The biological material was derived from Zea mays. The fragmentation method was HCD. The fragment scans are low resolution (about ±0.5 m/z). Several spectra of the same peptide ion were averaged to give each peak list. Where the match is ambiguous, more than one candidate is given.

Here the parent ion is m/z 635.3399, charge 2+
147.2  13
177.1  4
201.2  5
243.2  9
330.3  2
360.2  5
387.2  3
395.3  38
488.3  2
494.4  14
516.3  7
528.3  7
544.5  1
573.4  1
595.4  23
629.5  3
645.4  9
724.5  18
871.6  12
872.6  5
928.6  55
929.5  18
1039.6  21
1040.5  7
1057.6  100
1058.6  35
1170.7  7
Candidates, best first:
  VIEGFETVTFK (confidence 0.99)
Modified residues: none
Formula: C60H92N12O18
What each peak is: y1+ at 147.2, y3+ at 395.3, y4+ at 494.4, y5+ at 595.4, y6+ at 724.5, y7+ at 871.6, y8+ at 928.6, y9+ at 1057.6, y10+ at 1170.7, y9-H2O+ at 1039.6, b5-H2O+ at 528.3, y7+ M+1 at 872.6, y8+ M+1 at 929.5, y9+ M+1 at 1058.6